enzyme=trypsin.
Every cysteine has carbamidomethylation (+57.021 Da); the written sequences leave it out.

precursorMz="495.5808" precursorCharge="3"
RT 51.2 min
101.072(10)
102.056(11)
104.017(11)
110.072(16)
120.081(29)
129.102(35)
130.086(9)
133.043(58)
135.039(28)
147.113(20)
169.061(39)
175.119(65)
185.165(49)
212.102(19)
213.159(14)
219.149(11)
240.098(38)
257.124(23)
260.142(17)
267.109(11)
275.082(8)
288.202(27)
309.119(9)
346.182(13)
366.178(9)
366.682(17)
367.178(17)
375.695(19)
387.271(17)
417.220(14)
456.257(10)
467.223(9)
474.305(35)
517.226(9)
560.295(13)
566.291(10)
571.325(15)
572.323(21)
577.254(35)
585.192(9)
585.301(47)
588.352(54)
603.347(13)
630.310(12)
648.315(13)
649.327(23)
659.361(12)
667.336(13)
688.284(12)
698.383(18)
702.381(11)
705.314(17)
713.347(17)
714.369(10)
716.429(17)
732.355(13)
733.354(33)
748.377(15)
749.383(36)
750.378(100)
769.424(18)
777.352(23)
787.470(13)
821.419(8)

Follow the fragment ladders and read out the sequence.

Precursor neutral mass is 1483.721 Da (m/z 495.5808, charge state 3+).

y-ion series, C-terminus onward, starting at 19.018 (water plus a proton):
y1 175.119: +156.101 = R
y3 346.182: +171.063 = a gap consistent with G + N
y4 417.220: +71.038 = A
y5 577.254: +160.034 = C(+57.02)
y6 705.314: +128.060 = Q
From the final y ion to the full peptide (MH+): 779.41 = an unassigned stretch

From the N-terminus, the b series, with one proton (1.007) as its origin:
b2 267.109: +266.102 = a gap consistent with E + H
b3 366.178: +99.069 = V
b4 467.223: +101.045 = T
b5 566.291: +99.068 = V
b6 667.336: +101.045 = T

b 667.336 plus y 705.314 differs from the neutral mass plus two protons by 113.09 = L/I

Putting the steps together: <266.102>VTVTLQCA<171.063>R. This is not a full sequence. L = Leu or Ile.

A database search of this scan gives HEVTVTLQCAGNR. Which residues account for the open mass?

266.102 Da is HE, whose residues add up to 266.102.
171.063 Da is GN, whose residues add up to 171.064.
Calculated mass 1483.720 Da; observed 1483.721 Da.

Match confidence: 99%
Fragment matches: y1 +R 175.119, y3 +GN 346.182, y4 +A 417.220, y5 +C 577.254, y6 +Q 705.314, b2 +HE 267.109, b3 +V 366.178, b4 +T 467.223, b5 +V 566.291, b6 +T 667.336, y6-NH3 688.284, b6-H2O 649.327, imm Q 101.072, imm E 102.056, imm H 110.072, imm C(cam) 133.043